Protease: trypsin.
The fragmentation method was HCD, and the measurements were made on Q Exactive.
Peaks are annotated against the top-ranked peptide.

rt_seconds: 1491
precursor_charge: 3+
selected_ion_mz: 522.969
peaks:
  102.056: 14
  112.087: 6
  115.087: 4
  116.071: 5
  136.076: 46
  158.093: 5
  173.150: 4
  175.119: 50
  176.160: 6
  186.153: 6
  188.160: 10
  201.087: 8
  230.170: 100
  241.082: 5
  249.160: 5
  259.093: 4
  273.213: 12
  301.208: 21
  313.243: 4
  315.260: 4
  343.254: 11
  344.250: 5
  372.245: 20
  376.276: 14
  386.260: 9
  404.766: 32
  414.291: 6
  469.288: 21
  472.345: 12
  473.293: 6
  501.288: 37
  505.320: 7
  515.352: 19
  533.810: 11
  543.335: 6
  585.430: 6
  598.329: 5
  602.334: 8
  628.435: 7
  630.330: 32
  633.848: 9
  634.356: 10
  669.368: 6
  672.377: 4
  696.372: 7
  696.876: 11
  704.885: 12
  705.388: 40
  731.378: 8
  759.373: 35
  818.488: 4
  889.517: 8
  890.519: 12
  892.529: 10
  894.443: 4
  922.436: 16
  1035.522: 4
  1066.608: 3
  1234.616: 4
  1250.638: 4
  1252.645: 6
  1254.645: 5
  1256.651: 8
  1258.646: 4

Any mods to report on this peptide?
Yes, a TMT 6/10/11-plex tag on the N-terminus, deamidation on Q3 and a TMT 6/10/11-plex tag on K8.

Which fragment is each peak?
175.12 y1, 404.77 y4^2+, 469.29 y5^2+, 1066.61 y6, 533.81 y6^2+, 598.33 y7^2+, 633.85 y8^2+, 301.21 b1, 372.25 b2, 501.29 b3, 630.33 b4, 759.37 b5, 922.44 b6, 1035.52 b7, 158.09 y1-NH3, 515.35 y2-NH3, 628.44 y3-NH3, 273.21 a1, 344.25 a2, 473.29 a3, 602.33 a4, 731.38 a5, 894.44 a6, 201.09 internal-AQ(deam), 241.08 internal-Q(deam)E-H2O, 259.09 internal-Q(deam)E, 102.06 immonium E, 112.09 immonium R-NH3, 136.08 immonium Y, 230.17 intact tag

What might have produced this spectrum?
(tmt)-AAQ(deam)EEYIK(tmt)R, 0.99

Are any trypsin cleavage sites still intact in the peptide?
1, located after K8.

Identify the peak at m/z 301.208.
The ion b1 accounts for m/z 301.208: the first residue (A), charge 1+.

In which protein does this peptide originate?
Fructose-bisphosphate aldolase A (Aldoa, P05064), residues 323 to 331; the same sequence is also encoded elsewhere (other genes: 1).